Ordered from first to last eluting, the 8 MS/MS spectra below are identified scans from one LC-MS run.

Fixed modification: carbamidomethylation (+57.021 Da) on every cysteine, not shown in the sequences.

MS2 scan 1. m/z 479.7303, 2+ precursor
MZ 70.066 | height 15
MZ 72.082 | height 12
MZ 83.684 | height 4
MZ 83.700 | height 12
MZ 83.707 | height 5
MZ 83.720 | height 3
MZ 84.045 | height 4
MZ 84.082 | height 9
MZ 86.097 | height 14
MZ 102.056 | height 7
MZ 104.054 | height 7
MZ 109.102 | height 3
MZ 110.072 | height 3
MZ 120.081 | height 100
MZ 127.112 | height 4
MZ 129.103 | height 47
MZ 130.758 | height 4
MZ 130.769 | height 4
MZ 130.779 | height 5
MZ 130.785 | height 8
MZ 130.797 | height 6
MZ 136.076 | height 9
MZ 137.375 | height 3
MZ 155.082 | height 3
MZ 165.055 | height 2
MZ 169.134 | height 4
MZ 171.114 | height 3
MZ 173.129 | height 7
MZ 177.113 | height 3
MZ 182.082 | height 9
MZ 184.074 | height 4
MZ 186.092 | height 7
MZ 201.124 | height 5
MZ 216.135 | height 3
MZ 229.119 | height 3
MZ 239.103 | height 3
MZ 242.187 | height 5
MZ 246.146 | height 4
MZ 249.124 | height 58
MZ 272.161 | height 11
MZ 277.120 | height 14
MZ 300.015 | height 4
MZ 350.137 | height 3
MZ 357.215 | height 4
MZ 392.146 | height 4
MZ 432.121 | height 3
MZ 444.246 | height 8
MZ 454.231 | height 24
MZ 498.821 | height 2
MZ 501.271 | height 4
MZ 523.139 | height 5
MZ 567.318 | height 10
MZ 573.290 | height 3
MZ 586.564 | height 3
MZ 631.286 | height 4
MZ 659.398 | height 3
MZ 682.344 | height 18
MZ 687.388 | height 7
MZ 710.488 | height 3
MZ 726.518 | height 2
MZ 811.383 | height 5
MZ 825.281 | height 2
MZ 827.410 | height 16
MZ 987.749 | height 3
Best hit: FEDIKSGY (prob. 0.95)
Calculated monoisotopic mass: 957.4444 Da
Order not shown by the fragments: K5-S6
Assigned peaks:
mz,ion
182.08,y1
239.10,y2
454.23,y4
567.32,y5
682.34,y6
811.38,y7
277.12,b2
392.15,b3
249.12,a2
201.12,internal DI-CO
216.14,internal KS
229.12,internal DI
242.19,internal IK
357.22,internal DIK
444.25,internal DIKS
84.05,E-H2O immonium
84.08,K-NH3 immonium
86.10,L/I immonium
102.06,E immonium
120.08,F immonium
136.08,Y immonium

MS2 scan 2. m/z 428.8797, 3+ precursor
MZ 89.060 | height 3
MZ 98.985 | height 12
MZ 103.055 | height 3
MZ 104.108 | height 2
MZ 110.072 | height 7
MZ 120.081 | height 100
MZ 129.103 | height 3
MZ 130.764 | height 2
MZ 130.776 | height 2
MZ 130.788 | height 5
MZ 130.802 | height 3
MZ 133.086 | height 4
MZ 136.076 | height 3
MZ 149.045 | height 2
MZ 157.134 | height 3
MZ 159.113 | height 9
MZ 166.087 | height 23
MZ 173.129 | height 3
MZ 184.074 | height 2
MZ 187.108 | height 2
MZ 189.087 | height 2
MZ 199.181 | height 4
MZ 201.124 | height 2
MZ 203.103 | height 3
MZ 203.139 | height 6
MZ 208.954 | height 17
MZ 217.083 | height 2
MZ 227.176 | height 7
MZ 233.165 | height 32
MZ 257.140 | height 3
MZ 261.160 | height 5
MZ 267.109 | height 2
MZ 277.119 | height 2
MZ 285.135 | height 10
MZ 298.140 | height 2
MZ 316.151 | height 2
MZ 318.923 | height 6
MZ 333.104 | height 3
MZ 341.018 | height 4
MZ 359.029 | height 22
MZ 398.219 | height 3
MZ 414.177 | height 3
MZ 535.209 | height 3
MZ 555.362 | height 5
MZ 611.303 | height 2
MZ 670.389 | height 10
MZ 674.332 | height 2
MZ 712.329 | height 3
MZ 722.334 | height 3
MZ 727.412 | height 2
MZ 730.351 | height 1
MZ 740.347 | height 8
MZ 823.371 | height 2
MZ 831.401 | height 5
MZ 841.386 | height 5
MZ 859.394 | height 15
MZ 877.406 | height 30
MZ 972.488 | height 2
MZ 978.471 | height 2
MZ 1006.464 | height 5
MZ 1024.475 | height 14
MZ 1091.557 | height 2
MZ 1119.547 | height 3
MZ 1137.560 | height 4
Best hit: FIFHEKTSEF (prob. 0.99)
Calculated monoisotopic mass: 1283.6186 Da
Order not shown by the fragments: K6-E9
Assigned peaks:
mz,ion
166.09,y1
611.30,y5
740.35,y6
877.41,y7
1024.48,y8
1137.56,y9
261.16,b2
674.33,b5
1119.55,b9
277.12,y2-H2O
722.33,y6-H2O
859.39,y7-H2O
1006.46,y8-H2O
972.49,b8-H2O
233.17,a2
1091.56,a9
189.09,internal TS
217.08,internal SE
257.14,internal FH-CO
267.11,internal HE
285.14,internal FH
398.22,internal IFH
414.18,internal FHE
110.07,H immonium
120.08,F immonium

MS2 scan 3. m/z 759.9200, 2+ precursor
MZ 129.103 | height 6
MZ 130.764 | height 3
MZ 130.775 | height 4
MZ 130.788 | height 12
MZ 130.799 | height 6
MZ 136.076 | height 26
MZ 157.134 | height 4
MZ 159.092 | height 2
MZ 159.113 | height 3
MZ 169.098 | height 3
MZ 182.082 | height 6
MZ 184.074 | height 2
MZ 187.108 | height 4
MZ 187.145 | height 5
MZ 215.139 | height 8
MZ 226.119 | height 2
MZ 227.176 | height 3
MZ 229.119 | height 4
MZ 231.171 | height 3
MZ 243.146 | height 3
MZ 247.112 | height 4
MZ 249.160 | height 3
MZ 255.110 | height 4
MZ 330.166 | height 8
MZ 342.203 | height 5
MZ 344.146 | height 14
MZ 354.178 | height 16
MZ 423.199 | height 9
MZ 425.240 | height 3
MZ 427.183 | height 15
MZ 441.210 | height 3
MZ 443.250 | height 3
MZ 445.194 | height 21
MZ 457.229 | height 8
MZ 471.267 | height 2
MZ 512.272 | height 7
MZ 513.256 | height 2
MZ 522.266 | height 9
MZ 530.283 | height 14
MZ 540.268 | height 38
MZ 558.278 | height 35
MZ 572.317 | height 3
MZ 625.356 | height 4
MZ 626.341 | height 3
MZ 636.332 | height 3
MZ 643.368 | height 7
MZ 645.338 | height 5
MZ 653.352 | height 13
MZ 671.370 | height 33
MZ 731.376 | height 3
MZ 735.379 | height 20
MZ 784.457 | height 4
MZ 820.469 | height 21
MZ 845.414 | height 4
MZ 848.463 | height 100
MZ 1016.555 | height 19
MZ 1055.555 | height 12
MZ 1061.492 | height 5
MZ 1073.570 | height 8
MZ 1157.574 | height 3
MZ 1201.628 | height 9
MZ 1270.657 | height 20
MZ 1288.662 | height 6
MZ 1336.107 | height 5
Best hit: SRNITYLPAGQSVL (prob. 0.99)
Calculated monoisotopic mass: 1517.8202 Da
Order not shown by the fragments: S1-I4, P8-A9, V13-L14
Assigned peaks:
mz,ion
231.17,y2
671.37,y7
784.46,y8
471.27,b4
572.32,b5
735.38,b6
848.46,b7
1016.56,b9
1073.57,b10
1201.63,b11
1288.66,b12
1055.56,b10-H2O
1270.66,b12-H2O
820.47,a7
159.11,internal SV-CO
169.10,internal PA
187.11,internal SV
187.15,internal IT-CO
215.14,internal IT
226.12,internal PAG
354.18,internal PAGQ
441.21,internal PAGQS
136.08,Y immonium

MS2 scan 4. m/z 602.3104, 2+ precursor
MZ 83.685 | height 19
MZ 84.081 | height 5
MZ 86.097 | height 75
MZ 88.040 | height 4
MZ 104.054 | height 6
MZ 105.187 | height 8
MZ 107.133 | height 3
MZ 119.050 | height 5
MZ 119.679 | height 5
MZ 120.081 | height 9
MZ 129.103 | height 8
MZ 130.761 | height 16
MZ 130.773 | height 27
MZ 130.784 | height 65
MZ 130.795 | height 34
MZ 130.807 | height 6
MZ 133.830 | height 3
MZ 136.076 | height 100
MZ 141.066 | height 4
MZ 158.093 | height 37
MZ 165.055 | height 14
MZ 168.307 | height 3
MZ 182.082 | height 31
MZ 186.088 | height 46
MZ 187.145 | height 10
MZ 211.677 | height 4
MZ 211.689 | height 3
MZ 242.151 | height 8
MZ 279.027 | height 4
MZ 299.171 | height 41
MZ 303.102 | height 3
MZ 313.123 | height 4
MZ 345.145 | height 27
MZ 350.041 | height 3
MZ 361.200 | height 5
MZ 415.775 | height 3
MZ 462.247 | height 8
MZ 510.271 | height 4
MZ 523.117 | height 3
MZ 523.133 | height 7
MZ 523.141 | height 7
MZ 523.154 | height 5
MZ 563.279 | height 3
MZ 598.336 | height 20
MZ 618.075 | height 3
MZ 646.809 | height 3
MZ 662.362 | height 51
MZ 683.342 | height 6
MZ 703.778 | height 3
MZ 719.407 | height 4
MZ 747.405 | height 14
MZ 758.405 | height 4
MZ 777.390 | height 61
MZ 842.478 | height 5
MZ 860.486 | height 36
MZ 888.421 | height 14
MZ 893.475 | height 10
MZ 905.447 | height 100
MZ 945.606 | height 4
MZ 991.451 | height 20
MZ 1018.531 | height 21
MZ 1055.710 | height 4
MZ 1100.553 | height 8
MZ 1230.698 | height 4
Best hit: NAIQDSLTRW (prob. 0.99)
Calculated monoisotopic mass: 1202.6044 Da
Order not shown by the fragments: N1-A2, S6-L7, R9-W10
Assigned peaks:
mz,ion
361.20,y2
462.25,y3
662.36,y5
777.39,y6
905.45,y7
1018.53,y8
186.09,b2
299.17,b3
888.42,y7-NH3
158.09,a2
242.15,internal IQ
86.10,L/I immonium
88.04,D immonium

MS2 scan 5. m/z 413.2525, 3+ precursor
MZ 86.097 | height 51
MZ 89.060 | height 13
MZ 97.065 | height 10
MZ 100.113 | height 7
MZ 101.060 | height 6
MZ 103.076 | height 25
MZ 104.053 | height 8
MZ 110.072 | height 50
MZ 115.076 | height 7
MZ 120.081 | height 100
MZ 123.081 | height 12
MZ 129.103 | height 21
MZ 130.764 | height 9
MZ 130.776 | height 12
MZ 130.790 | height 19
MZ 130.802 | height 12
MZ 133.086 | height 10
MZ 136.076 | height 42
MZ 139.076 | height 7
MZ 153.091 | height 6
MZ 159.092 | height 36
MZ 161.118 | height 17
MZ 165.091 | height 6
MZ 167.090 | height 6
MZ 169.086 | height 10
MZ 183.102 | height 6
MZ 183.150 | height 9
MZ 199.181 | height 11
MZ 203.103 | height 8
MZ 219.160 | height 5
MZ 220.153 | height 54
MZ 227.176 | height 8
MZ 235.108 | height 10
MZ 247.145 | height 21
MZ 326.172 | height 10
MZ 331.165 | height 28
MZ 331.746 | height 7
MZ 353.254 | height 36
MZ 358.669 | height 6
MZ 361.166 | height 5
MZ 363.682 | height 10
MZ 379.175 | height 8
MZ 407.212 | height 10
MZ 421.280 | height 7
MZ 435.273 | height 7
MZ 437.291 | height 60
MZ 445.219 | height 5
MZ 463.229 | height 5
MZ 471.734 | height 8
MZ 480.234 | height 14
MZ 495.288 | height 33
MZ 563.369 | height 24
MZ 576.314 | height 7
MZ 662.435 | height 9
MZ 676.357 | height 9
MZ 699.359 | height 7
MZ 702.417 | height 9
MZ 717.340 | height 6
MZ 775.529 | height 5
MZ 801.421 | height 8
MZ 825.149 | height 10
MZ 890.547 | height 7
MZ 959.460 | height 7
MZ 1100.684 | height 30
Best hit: HPLDLVKIRF (prob. 0.99)
Calculated monoisotopic mass: 1236.7343 Da
Order not shown by the fragments: P2-L3, I8-F10
Assigned peaks:
mz,ion
435.27,y3
563.37,y4
662.44,y5
775.53,y6
890.55,y7
1100.68,y9
463.23,b4
576.31,b5
445.22,b4-H2O
326.17,internal PLD
86.10,L/I immonium
110.07,H immonium
120.08,F immonium

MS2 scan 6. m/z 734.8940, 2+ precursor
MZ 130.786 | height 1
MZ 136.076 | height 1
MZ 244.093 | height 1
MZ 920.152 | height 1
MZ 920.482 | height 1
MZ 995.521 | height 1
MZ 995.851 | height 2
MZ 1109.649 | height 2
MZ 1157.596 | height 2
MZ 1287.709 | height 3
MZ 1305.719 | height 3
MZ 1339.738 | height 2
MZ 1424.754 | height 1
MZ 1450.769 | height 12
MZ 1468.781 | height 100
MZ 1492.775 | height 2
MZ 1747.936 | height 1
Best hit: ETERFRELLLY (prob. 0.90)
Calculated monoisotopic mass: 1467.7722 Da
Order not shown by the fragments: T2-E3, R4-L10
Assigned peaks:
mz,ion
1109.65,y8
1339.74,y10
1287.71,b10
1157.60,b9-NH3
1468.78,precursor
136.08,Y immonium

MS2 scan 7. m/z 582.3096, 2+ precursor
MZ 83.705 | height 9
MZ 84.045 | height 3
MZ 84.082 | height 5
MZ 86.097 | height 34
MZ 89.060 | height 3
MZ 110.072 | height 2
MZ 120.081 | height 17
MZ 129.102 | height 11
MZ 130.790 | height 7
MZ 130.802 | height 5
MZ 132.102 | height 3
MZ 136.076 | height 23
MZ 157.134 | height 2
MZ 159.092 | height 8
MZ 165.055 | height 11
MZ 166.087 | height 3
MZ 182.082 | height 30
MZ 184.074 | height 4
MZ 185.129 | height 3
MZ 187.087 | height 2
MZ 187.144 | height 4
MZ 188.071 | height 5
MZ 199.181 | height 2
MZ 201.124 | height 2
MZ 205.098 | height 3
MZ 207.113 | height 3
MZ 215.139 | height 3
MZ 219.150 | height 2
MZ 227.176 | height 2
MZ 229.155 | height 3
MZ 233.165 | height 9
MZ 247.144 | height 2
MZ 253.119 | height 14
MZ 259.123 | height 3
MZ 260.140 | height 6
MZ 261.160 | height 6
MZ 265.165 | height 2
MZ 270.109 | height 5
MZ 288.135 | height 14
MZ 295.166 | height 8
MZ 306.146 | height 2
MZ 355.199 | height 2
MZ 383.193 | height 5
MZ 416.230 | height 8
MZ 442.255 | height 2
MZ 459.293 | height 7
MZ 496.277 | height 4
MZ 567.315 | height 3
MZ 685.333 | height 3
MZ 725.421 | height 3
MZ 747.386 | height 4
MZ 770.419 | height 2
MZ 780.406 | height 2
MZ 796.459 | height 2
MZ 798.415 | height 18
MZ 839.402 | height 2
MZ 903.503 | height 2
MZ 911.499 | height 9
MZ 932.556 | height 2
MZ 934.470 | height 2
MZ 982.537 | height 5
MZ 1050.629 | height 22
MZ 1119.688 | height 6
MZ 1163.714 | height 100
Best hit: TKWPGDILAY (prob. 0.99)
Calculated monoisotopic mass: 1162.6023 Da
Order not shown by the fragments: T1-K2, P4-D6
Assigned peaks:
mz,ion
182.08,y1
253.12,y2
934.47,y8
416.23,b3
685.33,b6
798.42,b7
911.50,b8
982.54,b9
780.41,b7-H2O
770.42,a7
270.11,internal PGD
383.19,internal PGDI
496.28,internal PGDIL
567.32,internal PGDILA
84.08,K-NH3 immonium
86.10,L/I immonium
136.08,Y immonium
159.09,W immonium

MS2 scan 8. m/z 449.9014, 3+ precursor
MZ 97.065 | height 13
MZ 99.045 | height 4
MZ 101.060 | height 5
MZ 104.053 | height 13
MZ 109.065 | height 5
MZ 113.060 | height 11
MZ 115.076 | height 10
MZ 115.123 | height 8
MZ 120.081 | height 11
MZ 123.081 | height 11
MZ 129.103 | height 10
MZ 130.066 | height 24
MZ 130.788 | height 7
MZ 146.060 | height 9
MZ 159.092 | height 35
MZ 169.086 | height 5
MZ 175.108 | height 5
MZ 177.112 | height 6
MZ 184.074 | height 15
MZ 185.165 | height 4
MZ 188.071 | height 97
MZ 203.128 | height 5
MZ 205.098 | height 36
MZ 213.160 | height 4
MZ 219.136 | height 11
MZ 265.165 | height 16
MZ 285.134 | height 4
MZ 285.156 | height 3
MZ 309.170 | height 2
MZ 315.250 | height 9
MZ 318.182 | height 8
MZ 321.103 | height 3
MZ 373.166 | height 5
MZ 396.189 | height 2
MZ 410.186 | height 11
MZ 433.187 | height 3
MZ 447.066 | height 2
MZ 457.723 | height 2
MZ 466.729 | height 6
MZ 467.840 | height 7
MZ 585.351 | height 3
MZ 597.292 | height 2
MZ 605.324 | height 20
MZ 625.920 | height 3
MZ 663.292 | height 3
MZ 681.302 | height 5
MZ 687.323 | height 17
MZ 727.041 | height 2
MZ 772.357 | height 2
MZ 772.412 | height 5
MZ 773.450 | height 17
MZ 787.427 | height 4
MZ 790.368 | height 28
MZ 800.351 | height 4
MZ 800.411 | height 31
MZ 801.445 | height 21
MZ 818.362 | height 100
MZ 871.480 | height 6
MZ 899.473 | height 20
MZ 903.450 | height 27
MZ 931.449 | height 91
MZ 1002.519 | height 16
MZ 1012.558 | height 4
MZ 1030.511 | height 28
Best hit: MPDHSIHLVLW (prob. 0.95)
Calculated monoisotopic mass: 1346.6805 Da
Order not shown by the fragments: M1-I6
Assigned peaks:
mz,ion
205.10,y1
318.18,y2
681.30,b6
818.36,b7
931.45,b8
1030.51,b9
663.29,b6-H2O
800.35,b7-H2O
790.37,a7
903.45,a8
1002.52,a9
687.32,internal PDHSIH
104.05,M immonium
159.09,W immonium

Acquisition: The sample derives from Homo sapiens. The study profiles MHC class I-presented peptides of human induced pluripotent stem cells to find pluripotency-associated peptides that could serve as shared tumor-specific antigens. Three iPSC lines were analysed either untreated or after interferon gamma treatment to raise MHC-I levels, each in two technical injections. The peptides went into the measurement without being digested by a protease. Instrument used: Q Exactive HF.